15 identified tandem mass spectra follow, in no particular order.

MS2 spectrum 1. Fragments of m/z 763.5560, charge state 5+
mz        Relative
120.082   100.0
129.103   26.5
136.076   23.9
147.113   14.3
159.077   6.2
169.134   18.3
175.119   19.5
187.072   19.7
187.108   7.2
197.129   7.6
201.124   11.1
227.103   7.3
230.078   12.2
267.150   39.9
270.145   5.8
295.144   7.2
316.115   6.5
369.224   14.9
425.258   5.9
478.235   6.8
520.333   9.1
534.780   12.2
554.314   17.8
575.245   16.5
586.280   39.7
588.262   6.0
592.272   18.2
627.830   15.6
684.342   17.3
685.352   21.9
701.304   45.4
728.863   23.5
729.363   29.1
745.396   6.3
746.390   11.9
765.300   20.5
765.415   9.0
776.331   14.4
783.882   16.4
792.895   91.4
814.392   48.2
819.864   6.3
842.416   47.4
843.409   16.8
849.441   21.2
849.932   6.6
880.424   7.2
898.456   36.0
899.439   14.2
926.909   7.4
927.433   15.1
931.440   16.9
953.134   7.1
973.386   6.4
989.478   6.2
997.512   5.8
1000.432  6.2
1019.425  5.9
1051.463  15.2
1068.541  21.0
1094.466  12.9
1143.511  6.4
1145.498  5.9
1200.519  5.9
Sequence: DKYANPEIM(ox)IM(ox)ENGYGEELGASDSVAVGTADHNRK [probable]
Mods: oxidation on M9 and oxidation on M11
Calculated monoisotopic mass: 3812.7258 Da
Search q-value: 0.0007
Peak assignments:
129.103 y1-H2O
136.076 Imm-Y
147.113 y1
227.103 b2-NH3
316.115 int(GEE)
478.235 b4
534.780 y10 2+
554.314 y4
575.245 b5-NH3
592.272 b5
627.830 y12 2+
685.352 y13 2+
728.863 y14 2+
729.363 y14 2+ isotope
783.882 y16-H2O 2+
792.895 y16 2+
819.864 b14 2+
849.441 y17 2+
880.424 y8-H2O
898.456 y8
931.440 b8
997.512 y9
1068.541 y10

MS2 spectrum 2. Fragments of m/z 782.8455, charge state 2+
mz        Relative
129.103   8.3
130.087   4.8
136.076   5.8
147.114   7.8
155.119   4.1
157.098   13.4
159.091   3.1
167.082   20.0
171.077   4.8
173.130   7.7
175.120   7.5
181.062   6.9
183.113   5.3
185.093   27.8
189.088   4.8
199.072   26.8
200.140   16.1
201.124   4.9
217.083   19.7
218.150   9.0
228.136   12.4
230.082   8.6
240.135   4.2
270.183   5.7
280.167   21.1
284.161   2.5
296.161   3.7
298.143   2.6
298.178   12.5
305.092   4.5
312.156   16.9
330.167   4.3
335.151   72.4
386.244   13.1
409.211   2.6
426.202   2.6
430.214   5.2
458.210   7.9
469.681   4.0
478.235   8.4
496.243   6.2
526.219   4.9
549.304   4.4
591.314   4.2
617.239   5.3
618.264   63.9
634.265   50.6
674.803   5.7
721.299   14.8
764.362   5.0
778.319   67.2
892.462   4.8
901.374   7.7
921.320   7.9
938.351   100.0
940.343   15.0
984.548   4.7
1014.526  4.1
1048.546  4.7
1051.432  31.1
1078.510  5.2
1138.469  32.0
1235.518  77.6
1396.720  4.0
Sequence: ESLPSIC(cam)GSPSDC(cam)R [confident]
Mods: carbamidomethylation on C7 and carbamidomethylation on C13
Calculated monoisotopic mass: 1563.6657 Da
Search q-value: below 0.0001
Peak assignments:
157.098 int(PS-CO)
167.082 int(PS-H2O)
173.130 int(SL-CO)
175.120 y1
183.113 int(SL-H2O)
185.093 int(PS)
189.088 a2
199.072 b2-H2O
201.124 int(SL)
217.083 b2
280.167 int(SLP-H2O)
298.178 int(SLP)
305.092 int(C(cam)GS)
312.156 b3-H2O
330.167 b3
335.151 y2
409.211 b4-H2O
458.210 int(PSIC(cam))
469.681 y8 2+
496.243 b5-H2O
526.219 y9 2+
617.239 y5-NH3
618.264 y11 2+
634.265 y5
674.803 y12 2+
721.299 y6
778.319 y7
921.320 y8-NH3
938.351 y8
1051.432 y9
1138.469 y10
1235.518 y11

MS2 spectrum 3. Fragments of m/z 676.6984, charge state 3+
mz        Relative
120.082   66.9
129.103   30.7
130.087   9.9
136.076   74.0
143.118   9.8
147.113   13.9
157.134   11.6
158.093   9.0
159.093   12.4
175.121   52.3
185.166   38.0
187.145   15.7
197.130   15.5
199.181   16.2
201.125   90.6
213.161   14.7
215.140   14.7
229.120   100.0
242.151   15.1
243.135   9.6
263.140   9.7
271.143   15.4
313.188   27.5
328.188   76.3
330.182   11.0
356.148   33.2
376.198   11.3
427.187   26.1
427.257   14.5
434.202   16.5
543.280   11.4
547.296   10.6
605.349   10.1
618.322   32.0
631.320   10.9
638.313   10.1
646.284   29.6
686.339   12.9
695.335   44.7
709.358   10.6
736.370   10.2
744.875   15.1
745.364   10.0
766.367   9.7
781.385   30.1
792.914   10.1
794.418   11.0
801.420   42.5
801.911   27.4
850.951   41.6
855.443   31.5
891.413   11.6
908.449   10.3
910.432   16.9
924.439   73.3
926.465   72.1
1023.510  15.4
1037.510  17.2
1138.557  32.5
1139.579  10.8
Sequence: DLVVLVGGHTIGTAGC(cam)GVFR [confident]
Mods: carbamidomethylation on C16
Calculated monoisotopic mass: 2027.0622 Da
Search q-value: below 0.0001
Peak assignments:
120.082 Imm-F
158.093 y1-NH3
175.121 y1
185.166 int(LV-CO)
187.145 int(TI-CO)
197.130 int(TI-H2O)
201.125 a2
213.161 int(LV)
215.140 int(TI)
229.120 b2
328.188 b3
427.257 b4
638.313 y5
686.339 y14-H2O 2+
695.335 y6
736.370 y15-NH3 2+
744.875 y15 2+
766.367 y7
792.914 y16-NH3 2+
801.420 y16 2+
850.951 y17 2+
924.439 y9
1037.510 y10
1138.557 y11

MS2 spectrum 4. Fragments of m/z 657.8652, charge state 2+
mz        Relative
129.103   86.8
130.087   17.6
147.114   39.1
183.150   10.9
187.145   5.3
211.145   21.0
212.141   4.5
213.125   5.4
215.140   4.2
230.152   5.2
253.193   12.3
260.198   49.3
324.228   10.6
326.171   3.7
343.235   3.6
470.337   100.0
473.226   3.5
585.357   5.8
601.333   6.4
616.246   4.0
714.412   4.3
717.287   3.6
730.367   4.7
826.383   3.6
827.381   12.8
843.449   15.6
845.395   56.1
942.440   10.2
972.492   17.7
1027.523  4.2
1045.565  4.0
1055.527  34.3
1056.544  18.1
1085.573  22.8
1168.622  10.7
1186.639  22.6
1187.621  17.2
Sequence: KTLEEEDPIIK [confident]
Mods: none
Calculated monoisotopic mass: 1313.7078 Da
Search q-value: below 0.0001
Peak assignments:
129.103 y1-H2O
130.087 y1-NH3
147.114 y1
183.150 int(PI-CO)
187.145 int(TL-CO)
211.145 int(PI)
212.141 b2-H2O
213.125 b2-NH3
215.140 int(TL)
230.152 b2
260.198 y2
324.228 int(PII)
326.171 int(DPI)
343.235 b3
470.337 y4
473.226 int(TLEE)
585.357 y5
601.333 b5
714.412 y6
730.367 b6
827.381 b7-H2O
843.449 y7
845.395 b7
942.440 b8
972.492 y8
1055.527 b9
1085.573 y9
1168.622 b10
1186.639 y10

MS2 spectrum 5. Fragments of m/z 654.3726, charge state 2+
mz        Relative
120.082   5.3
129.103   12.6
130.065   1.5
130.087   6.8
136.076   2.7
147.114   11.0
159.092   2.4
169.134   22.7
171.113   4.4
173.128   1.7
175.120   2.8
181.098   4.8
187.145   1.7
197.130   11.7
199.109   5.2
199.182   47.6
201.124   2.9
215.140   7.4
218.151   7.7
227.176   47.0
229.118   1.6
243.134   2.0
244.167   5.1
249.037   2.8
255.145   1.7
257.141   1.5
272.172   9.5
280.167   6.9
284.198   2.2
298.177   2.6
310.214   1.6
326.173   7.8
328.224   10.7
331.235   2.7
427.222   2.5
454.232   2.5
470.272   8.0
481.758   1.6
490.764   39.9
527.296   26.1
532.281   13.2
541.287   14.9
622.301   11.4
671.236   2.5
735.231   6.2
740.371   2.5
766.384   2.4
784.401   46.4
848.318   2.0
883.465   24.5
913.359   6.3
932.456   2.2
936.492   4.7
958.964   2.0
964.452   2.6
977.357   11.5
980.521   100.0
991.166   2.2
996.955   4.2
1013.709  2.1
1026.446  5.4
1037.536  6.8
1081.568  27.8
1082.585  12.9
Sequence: LLTPVEQGPTPR [confident]
Mods: none
Calculated monoisotopic mass: 1306.7245 Da
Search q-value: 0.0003
Peak assignments:
169.134 int(PV-CO)
171.113 int(TP-CO)
175.120 y1
181.098 int(TP-H2O)
187.145 int(LT-CO)
197.130 int(PV)
199.109 int(TP)
199.182 a2
201.124 int(VE-CO)
215.140 int(LT)
227.176 b2
229.118 int(VE)
255.145 y2-NH3
272.172 y2
280.167 int(TPV-H2O)
298.177 int(TPV)
310.214 b3-H2O
326.173 int(PVE)
328.224 b3
427.222 int(TPVE)
454.232 int(PVEQ)
470.272 y4
481.758 y9-H2O 2+
490.764 y9 2+
527.296 y5
532.281 y10-H2O 2+
541.287 y10 2+
766.384 y7-H2O
784.401 y7
883.465 y8
980.521 y9
1081.568 y10

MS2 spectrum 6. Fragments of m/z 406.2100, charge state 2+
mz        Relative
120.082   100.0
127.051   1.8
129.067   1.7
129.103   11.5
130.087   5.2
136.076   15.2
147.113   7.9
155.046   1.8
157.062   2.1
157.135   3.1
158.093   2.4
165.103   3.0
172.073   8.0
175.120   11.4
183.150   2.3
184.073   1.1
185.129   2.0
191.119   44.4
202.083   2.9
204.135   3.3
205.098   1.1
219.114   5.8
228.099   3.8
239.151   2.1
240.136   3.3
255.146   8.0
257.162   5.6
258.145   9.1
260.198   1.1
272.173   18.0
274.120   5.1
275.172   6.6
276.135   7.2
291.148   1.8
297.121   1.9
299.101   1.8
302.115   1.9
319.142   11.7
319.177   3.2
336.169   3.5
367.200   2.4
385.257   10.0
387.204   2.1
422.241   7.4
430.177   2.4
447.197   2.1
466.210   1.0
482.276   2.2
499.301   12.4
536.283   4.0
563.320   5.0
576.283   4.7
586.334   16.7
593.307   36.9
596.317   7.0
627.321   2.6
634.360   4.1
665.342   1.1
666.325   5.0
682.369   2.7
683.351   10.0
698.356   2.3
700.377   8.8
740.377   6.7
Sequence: AFGNFQK [confident]
Mods: none
Calculated monoisotopic mass: 810.4024 Da
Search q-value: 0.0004
Peak assignments:
120.082 Imm-F
129.103 y1-H2O
130.087 y1-NH3
147.113 y1
172.073 int(GN)
191.119 a2
205.098 int(FG)
219.114 b2
257.162 y2-H2O
258.145 y2-NH3
275.172 y2
276.135 b3
319.142 int(FGN)
422.241 y3
447.197 int(GNFQ)
466.210 int(FGNF)
536.283 y4
576.283 y5-NH3
593.307 y5
740.377 y6

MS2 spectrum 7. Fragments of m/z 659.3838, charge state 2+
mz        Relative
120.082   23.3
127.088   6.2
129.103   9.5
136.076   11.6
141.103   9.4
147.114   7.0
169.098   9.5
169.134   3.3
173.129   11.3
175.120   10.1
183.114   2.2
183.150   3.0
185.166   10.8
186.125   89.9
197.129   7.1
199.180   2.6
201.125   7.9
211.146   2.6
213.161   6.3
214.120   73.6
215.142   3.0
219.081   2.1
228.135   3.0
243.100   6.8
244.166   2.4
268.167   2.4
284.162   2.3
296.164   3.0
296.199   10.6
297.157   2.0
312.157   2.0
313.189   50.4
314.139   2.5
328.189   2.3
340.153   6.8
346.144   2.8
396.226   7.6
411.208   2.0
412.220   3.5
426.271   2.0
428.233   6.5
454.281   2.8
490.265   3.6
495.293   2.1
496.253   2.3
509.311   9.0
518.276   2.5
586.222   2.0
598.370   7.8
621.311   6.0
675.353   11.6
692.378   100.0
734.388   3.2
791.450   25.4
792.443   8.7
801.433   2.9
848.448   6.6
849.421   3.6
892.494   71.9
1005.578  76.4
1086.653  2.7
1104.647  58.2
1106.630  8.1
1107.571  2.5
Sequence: NVVLTVPVSFSR [confident]
Mods: none
Calculated monoisotopic mass: 1316.7452 Da
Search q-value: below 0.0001
Peak assignments:
120.082 Imm-F
169.134 int(VP-CO)
173.129 int(TV-CO)
175.120 y1
183.114 int(TV-H2O)
185.166 int(VL-CO)
186.125 a2
197.129 int(VP)
201.125 int(TV)
213.161 int(VL)
214.120 b2
215.142 int(LT)
284.162 int(PVS)
296.164 b3-NH3
296.199 int(VPV)
313.189 b3
396.226 y7 2+
426.271 b4
496.253 y4
509.311 b5-H2O
675.353 y6-NH3
692.378 y6
791.450 y7
892.494 y8
1005.578 y9
1104.647 y10

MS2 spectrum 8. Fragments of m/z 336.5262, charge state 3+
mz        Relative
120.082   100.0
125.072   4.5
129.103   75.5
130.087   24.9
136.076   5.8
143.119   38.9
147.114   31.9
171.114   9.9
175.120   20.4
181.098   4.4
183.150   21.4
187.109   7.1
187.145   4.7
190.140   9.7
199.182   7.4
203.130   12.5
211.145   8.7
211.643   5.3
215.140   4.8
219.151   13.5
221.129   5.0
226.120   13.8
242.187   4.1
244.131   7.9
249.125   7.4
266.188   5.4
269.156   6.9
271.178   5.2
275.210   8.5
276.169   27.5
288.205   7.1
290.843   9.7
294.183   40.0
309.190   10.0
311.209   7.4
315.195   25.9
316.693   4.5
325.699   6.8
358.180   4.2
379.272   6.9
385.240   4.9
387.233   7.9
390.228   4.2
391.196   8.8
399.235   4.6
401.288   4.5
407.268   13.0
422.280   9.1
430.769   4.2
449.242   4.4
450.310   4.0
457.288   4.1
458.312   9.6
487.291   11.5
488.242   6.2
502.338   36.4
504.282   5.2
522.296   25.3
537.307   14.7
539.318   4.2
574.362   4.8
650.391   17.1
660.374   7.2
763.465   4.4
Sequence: M(ox)PIIDKFK [confident]
Mods: oxidation on M1
Calculated monoisotopic mass: 1006.5521 Da
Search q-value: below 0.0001
Peak assignments:
120.082 Imm-F
129.103 y1-H2O
130.087 y1-NH3
147.114 y1
181.098 b2-CH4SO
203.130 y3-NH3 2+
211.643 y3 2+
269.156 y4 2+
294.183 y2
315.195 prec-CH4SO 3+
316.693 y5-H2O 2+
325.699 y5 2+
358.180 b3
407.268 b4-CH4SO
422.280 y3
430.769 y7 2+
504.282 int(IDKF)
522.296 b5-CH4SO
537.307 y4
650.391 y5

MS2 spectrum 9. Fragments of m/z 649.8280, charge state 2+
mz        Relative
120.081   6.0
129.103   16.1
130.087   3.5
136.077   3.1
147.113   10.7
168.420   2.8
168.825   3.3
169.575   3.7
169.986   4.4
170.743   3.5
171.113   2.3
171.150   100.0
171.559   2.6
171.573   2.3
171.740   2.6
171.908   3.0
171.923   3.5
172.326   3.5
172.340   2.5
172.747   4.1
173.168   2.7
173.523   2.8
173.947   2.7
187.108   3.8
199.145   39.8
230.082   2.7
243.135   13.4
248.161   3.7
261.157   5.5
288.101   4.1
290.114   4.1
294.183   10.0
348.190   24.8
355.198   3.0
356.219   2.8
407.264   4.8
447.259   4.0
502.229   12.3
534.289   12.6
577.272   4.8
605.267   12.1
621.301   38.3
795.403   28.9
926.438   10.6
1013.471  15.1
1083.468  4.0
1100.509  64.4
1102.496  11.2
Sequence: VVSSMFNSVSNK [confident]
Mods: none
Calculated monoisotopic mass: 1297.6336 Da
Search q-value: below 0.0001
Peak assignments:
120.081 Imm-F
129.103 y1-H2O
130.087 y1-NH3
147.113 y1
171.150 a2
187.108 int(VS)
199.145 b2
261.157 y2
348.190 y3
355.198 b4-H2O
447.259 y4
534.289 y5
795.403 y7
926.438 y8
1013.471 y9
1100.509 y10

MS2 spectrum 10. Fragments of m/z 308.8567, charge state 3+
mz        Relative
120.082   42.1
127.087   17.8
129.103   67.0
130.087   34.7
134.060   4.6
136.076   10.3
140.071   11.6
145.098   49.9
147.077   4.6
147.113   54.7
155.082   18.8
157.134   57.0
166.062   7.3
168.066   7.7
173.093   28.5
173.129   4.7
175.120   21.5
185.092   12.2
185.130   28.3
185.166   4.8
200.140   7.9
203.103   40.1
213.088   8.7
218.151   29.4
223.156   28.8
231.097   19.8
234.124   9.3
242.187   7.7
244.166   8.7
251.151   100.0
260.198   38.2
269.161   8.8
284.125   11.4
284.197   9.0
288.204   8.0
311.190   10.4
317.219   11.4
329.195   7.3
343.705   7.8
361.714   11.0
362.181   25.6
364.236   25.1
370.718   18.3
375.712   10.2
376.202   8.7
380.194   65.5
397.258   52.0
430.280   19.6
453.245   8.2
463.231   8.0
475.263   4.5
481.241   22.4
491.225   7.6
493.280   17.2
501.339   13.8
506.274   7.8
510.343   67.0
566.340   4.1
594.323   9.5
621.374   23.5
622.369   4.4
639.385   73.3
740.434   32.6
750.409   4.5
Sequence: IATELHLK [confident]
Mods: none
Calculated monoisotopic mass: 923.5440 Da
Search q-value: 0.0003
Peak assignments:
129.103 y1-H2O
130.087 y1-NH3
147.113 y1
157.134 a2
185.130 b2
242.187 y2-H2O
260.198 y2
311.190 y5-H2O 2+
361.714 y6-H2O 2+
362.181 int(ELH-H2O)
364.236 int(LHL)
370.718 y6 2+
380.194 int(ELH)
397.258 y3
481.241 int(TELH)
493.280 int(ELHL)
510.343 y4
621.374 y5-H2O
639.385 y5
740.434 y6

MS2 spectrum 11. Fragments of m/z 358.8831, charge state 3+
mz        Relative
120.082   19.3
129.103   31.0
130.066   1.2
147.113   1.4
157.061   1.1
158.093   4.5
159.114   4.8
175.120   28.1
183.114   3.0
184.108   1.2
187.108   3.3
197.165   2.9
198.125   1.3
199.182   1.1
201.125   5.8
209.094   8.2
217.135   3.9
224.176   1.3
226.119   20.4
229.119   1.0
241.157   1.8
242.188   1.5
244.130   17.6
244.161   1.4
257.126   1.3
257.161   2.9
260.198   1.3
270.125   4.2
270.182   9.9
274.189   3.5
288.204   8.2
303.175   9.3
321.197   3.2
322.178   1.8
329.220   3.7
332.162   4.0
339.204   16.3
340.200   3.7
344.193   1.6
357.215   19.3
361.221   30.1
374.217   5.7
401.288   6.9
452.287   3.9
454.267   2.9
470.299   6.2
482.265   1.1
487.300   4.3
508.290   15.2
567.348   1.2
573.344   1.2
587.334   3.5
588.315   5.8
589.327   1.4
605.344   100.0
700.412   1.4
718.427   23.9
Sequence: IDKLPFSVR [confident]
Mods: none
Calculated monoisotopic mass: 1073.6233 Da
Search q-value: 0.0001
Peak assignments:
120.082 Imm-F
158.093 y1-NH3
159.114 int(SV-CO)
175.120 y1
187.108 int(SV)
201.125 a2
229.119 b2
242.188 int(KL)
244.130 int(DK)
257.161 y2-NH3
274.189 y2
303.175 y5 2+
329.220 a3
332.162 int(PFS)
339.204 b3-H2O
344.193 y3-NH3
357.215 b3
361.221 y3
452.287 b4-H2O
454.267 int(DKLP)
470.299 b4
508.290 y4
567.348 b5
587.334 y5-H2O
588.315 y5-NH3
605.344 y5
700.412 y6-H2O
718.427 y6

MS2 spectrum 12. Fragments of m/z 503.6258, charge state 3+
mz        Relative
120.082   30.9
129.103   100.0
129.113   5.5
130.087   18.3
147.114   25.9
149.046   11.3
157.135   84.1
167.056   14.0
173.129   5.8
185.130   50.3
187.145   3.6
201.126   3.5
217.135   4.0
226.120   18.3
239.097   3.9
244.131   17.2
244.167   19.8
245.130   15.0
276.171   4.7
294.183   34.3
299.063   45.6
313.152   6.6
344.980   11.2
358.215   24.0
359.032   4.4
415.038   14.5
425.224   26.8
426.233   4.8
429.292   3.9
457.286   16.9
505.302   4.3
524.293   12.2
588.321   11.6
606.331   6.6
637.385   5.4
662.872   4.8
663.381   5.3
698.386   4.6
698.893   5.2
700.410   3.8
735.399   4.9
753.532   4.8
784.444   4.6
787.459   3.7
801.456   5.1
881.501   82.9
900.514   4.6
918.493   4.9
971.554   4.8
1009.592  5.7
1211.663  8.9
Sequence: LALSDKPFLVMFK [confident]
Mods: none
Calculated monoisotopic mass: 1507.8473 Da
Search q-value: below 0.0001
Peak assignments:
120.082 Imm-F
129.103 y1-H2O
130.087 y1-NH3
147.114 y1
157.135 a2
173.129 int(LS-CO)
185.130 b2
201.126 int(LS)
217.135 int(PF-CO)
244.131 int(DK)
245.130 int(PF)
276.171 y2-H2O
294.183 y2
358.215 int(PFL)
425.224 y3
457.286 int(PFLV)
505.302 y8 2+
524.293 y4
588.321 int(PFLVM)
606.331 y10 2+
637.385 y5
662.872 y11 2+
698.386 y12 2+
698.893 y12 2+ isotope
735.399 int(PFLVMF)
784.444 y6
881.501 y7
1009.592 y8
1211.663 y10

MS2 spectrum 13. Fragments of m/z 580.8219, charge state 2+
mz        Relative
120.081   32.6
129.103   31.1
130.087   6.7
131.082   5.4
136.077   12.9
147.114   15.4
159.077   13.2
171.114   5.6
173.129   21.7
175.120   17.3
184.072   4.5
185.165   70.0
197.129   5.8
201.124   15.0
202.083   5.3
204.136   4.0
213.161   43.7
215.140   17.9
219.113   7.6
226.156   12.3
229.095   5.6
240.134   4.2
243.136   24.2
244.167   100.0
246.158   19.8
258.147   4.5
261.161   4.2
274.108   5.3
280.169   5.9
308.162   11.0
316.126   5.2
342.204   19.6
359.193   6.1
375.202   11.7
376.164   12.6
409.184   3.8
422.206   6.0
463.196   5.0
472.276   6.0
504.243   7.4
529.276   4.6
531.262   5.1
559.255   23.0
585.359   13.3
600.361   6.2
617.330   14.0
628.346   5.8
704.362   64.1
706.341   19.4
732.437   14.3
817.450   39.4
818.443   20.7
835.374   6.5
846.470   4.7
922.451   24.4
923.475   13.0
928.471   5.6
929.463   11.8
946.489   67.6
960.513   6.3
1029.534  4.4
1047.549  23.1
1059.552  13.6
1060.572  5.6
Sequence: ISNNFLLDPK [confident]
Mods: none
Calculated monoisotopic mass: 1159.6237 Da
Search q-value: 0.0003
Peak assignments:
120.081 Imm-F
129.103 y1-H2O
130.087 y1-NH3
147.114 y1
173.129 a2
201.124 b2
226.156 y2-H2O
244.167 y2
316.126 int(SNN)
342.204 int(LLD)
359.193 y3
375.202 int(NFL)
376.164 int(NNF)
463.196 int(SNNF)
472.276 y4
559.255 b5-NH3
585.359 y5
732.437 y6
846.470 y7
960.513 y8
1029.534 y9-H2O
1047.549 y9

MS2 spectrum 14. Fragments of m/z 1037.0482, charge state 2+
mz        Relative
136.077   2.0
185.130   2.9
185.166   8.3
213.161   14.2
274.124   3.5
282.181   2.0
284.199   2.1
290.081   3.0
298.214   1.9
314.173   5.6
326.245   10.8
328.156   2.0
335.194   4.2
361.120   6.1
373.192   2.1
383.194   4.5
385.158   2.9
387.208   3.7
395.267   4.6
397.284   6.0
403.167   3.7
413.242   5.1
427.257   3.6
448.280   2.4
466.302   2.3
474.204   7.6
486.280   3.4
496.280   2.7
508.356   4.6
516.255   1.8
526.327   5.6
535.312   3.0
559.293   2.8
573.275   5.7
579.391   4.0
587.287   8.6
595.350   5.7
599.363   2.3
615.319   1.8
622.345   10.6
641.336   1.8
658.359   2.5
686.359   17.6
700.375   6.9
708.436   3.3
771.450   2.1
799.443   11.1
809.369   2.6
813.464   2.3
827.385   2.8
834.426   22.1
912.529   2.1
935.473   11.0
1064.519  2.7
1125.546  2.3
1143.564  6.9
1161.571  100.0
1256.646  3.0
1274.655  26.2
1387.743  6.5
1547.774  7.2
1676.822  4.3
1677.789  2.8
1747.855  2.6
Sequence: VILAEC(cam)ILPETPDSSLSTK [confident]
Mods: carbamidomethylation on C6
Calculated monoisotopic mass: 2072.0711 Da
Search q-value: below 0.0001
Peak assignments:
185.130 int(LA)
185.166 a2
213.161 b2
274.124 int(C(cam)I)
290.081 int(EC(cam))
298.214 int(ILA)
314.173 int(LAE)
326.245 b3
335.194 y3
361.120 int(AEC(cam))
385.158 int(EC(cam)I-H2O)
387.208 int(C(cam)IL)
397.284 b4
403.167 int(EC(cam)I)
427.257 int(ILAE)
448.280 y4
474.204 int(LAEC(cam))
516.255 int(EC(cam)IL)
526.327 b5
535.312 y5
622.345 y6
658.359 a6
686.359 b6
771.450 a7
799.443 b7
834.426 y8
912.529 b8
935.473 y9
1064.519 y10
1143.564 y11-H2O
1161.571 y11
1256.646 y12-H2O
1274.655 y12
1387.743 y13
1547.774 y14
1676.822 y15
1747.855 y16

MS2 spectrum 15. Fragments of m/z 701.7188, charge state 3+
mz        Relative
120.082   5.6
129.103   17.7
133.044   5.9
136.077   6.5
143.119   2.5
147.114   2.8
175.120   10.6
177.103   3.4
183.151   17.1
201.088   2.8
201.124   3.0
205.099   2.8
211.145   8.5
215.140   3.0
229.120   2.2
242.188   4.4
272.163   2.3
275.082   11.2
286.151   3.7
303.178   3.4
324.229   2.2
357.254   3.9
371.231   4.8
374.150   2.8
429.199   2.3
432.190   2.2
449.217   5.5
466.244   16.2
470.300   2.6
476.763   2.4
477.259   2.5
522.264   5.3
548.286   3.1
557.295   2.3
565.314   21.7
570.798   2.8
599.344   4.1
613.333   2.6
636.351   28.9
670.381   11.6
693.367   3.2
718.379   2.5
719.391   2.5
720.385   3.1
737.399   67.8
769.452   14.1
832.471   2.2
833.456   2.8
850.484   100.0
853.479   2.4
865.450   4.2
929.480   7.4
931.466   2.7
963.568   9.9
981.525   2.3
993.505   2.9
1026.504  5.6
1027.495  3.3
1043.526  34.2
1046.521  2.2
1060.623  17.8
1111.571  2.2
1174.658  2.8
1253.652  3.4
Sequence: LKEVEAVC(cam)NPIITAVYQR [confident]
Mods: carbamidomethylation on C8
Calculated monoisotopic mass: 2102.1194 Da
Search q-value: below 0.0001
Peak assignments:
133.044 Imm-C(cam)
136.077 Imm-Y
175.120 y1
183.151 int(PI-CO)
201.088 int(EA)
201.124 int(EV-CO)
211.145 int(PI)
215.140 int(IT)
229.120 int(EV)
242.188 b2
272.163 int(TAV)
275.082 int(C(cam)N)
286.151 y2-NH3
303.178 y2
324.229 int(PII)
371.231 b3
374.150 int(VC(cam)N)
429.199 int(EVEA)
449.217 y3-NH3
466.244 y3
470.300 b4
522.264 b9 2+
548.286 y4-NH3
565.314 y4
570.798 b10 2+
599.344 b5
636.351 y5
670.381 b6
719.391 y6-H2O
737.399 y6
769.452 b7
832.471 y7-H2O
833.456 y7-NH3
850.484 y7
929.480 b8
963.568 y8
1026.504 b9-NH3
1043.526 b9
1060.623 y9
1174.658 y10

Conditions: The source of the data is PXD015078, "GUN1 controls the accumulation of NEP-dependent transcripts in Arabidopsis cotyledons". The specimen is from Arabidopsis thaliana. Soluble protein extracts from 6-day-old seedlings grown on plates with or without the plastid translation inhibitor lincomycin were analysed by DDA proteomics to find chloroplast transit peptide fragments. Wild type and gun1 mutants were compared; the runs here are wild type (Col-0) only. Digest: trypsin. For these measurements the instrument was Q Exactive.